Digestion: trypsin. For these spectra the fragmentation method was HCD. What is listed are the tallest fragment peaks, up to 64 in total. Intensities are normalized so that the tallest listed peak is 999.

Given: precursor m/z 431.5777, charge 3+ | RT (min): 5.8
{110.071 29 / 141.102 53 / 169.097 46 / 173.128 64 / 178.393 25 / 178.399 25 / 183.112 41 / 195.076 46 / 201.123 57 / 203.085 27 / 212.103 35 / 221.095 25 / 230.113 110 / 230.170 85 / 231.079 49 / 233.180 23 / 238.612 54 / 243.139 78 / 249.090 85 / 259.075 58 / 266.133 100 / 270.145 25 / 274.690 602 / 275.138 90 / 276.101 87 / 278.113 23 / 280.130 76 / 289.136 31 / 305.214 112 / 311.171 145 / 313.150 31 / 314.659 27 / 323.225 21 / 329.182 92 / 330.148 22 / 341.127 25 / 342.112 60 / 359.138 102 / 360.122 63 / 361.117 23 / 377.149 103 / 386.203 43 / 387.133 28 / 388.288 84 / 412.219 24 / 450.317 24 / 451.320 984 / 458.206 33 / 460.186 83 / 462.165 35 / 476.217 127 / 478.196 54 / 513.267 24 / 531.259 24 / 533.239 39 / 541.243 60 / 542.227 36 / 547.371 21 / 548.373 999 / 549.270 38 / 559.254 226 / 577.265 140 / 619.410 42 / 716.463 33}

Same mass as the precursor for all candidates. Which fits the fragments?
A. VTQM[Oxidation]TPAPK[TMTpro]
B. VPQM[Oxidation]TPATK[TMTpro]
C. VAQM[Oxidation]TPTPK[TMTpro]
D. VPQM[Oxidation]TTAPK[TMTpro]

VTQM[Oxidation]TPAPK[TMTpro], listed as A. Matching the b and y ions to the spectrum gives 9 for A, 1 for B, 3 for C and 4 for D.

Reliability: near certain, 99%
Assignments:
y2 548.373
y1 451.320
y2 2+ 274.690
b5-H2O 559.254
b3-H2O 311.171
b5 577.265
b4 476.217
whole tag 305.214
int. TQ 230.113
int. TQM[Oxidation] 377.149
int. TQM[Oxidation]-H2O 359.138
b3 329.182
int. QM[Oxidation] 276.101
int. M[Oxidation]T 249.090
a2 173.128
b2 201.123
int. TQM[Oxidation]T 478.196
int. PA-CO 141.102
int. M[Oxidation]T-H2O 231.079
int. PA 169.097
y3 619.410
b2-H2O 183.112
a5 549.270
int. TQ-H2O 212.103
b4-H2O 458.206
y4 716.463
int. M[Oxidation]T-CO 221.095
int. TPA 270.145
b4-CH4SO 412.219
b5-CH4SO 513.267